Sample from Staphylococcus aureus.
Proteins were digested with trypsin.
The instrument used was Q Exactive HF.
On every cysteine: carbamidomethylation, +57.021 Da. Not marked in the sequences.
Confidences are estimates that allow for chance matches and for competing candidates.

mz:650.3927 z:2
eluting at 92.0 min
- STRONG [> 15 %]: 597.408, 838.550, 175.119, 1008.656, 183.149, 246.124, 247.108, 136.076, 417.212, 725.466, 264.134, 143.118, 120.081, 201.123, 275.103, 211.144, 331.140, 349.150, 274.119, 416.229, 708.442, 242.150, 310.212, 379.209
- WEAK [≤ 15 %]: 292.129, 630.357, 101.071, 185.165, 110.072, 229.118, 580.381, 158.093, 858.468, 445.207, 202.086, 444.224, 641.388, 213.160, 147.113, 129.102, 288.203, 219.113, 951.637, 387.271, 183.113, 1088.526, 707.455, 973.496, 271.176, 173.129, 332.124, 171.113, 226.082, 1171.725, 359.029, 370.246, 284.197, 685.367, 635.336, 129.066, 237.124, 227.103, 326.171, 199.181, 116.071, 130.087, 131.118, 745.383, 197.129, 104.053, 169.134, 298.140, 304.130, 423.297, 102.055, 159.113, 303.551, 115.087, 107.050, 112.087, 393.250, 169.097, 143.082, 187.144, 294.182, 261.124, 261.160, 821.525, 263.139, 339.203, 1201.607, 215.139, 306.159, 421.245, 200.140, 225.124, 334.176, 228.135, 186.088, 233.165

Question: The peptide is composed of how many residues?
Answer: Number of residues: 11.

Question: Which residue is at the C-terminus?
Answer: The residue is arginine (R).

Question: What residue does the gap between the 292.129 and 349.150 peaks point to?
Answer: Between the peaks lies a gap of 57.021, matching glycine (G), for which the residue mass is 57.021.

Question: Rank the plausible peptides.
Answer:
* QYGILQPIVLR - high

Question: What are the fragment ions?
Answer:
* 101.07 = a1
* 112.09 = immonium R-NH3
* 136.08 = immonium Y
* 143.12 = internal GI-CO
* 158.09 = y1-NH3
* 171.11 = internal GI
* 175.12 = y1
* 183.15 = internal PI-CO
* 185.17 = internal IV-CO
* 211.14 = internal PI
* 213.16 = internal IV
* 242.15 = internal LQ
* 264.13 = a2
* 271.18 = y2-NH3
* 274.12 = b2-H2O
* 275.10 = b2-NH3
* 284.20 = internal GIL
* 288.20 = y2
* 292.13 = b2
* 310.21 = internal PIV
* 331.14 = b3-H2O
* 332.12 = b3-NH3
* 334.18 = internal YGI
* 339.20 = internal LQP
* 349.15 = b3
* 370.25 = y3-NH3
* 387.27 = y3
* 423.30 = internal PIVL
* 444.22 = b4-H2O
* 445.21 = b4-NH3
* 580.38 = y5-NH3
* 597.41 = y5
* 641.39 = precursor-H2O²⁺
* 685.37 = b6-H2O
* 708.44 = y6-NH3
* 725.47 = y6
* 821.53 = y7-NH3
* 838.55 = y7
* 951.64 = y8
* 1008.66 = y9
* 1171.73 = y10

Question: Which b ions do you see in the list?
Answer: b2 and b3.

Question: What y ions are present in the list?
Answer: y1, y2, y3, y5, y6, y7, y8, y9 and y10.